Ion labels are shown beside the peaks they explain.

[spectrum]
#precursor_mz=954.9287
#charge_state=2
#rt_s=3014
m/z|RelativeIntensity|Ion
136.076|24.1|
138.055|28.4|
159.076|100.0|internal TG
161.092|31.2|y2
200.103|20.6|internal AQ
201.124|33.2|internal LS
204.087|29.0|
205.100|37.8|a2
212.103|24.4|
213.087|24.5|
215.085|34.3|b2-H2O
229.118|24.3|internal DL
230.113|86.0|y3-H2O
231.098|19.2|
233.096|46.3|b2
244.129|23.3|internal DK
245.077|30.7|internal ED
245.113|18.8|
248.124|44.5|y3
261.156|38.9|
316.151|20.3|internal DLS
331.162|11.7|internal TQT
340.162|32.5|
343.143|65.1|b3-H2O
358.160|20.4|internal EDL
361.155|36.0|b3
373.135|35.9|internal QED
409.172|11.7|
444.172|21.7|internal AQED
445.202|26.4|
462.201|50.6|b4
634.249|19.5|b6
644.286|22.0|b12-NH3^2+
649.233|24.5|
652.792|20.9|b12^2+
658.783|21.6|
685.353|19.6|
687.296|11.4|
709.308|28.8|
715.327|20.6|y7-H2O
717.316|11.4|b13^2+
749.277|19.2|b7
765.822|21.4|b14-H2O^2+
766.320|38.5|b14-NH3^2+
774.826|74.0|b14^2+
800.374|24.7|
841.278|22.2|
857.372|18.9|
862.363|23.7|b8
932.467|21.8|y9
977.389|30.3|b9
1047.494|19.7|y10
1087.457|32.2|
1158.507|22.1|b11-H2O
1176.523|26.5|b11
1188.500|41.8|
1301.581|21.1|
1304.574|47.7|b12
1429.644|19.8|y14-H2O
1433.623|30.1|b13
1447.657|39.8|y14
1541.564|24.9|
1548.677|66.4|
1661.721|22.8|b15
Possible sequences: {"MTQTGDDLDKAQEDLSAA": 0.99}
Chemical formula: C76H125N21O34S
Monoisotopic mass: 1907.8419 Da
Bonds covered: 13 of 17
Source protein: Tropomyosin isoforms a/b/d/f (lev-11, Q22866)
Location: 50-67
Organism: Caenorhabditis elegans
Specificity: one end was not made by the enzyme

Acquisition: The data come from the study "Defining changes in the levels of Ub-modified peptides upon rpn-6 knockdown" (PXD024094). Organism(s): Caenorhabditis elegans. Experimental condition: material: whole worms; genotype: wild type; time: day 5 of adulthood; extract: diGly (K-ε-GG) peptide enrichment; treatment: rpn-6 RNAi. Protein cleavage by trypsin. Run on Q Exactive HF, fragmented with HCD.